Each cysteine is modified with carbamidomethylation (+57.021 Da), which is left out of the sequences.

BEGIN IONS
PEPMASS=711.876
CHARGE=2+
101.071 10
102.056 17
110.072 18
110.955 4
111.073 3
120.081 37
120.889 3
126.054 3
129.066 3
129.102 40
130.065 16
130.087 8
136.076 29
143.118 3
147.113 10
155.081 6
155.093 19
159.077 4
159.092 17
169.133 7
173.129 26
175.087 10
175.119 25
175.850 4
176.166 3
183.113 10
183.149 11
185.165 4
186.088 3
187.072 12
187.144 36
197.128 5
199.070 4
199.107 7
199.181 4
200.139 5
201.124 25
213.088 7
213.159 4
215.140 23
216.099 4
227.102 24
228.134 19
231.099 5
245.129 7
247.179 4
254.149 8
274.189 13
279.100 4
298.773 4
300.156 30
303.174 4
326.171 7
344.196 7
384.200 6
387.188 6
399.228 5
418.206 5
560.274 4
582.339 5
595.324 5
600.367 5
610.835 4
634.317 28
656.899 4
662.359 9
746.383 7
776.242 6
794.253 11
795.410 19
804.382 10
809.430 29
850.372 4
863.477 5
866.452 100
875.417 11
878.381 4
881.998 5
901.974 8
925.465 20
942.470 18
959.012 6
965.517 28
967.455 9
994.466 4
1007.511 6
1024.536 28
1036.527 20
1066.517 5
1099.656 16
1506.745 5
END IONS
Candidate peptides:
1. LSADAVGFATAPFR, 90%
Formula: C65H99N17O19
Monoisotopic mass: 1421.7303 Da
Protein match: Threonylcarbamoyladenosine tRNA methylthiotransferase (Tb06.2N9.220, Q584Z1)
Protein positions: 490-503
Observed mass: 1421.737 Da
Fragment annotation:
120.081 imm F
173.129 a2
175.119 y1
183.113 b2-H2O
201.124 b2
228.134 internal AVG
254.149 b3-H2O
387.188 b4
662.359 y6
809.430 y7
866.452 y8
965.517 y9

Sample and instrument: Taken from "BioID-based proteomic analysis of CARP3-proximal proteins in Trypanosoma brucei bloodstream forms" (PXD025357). The biological material was derived from Trypanosoma brucei. Sample details: material: cells; time: bloodstream form. Proteolytic enzyme: trypsin. Spectra were acquired on Q Exactive. The peak lists were processed by MaxQuant, which moves fragments of known charge to their 1+ m/z.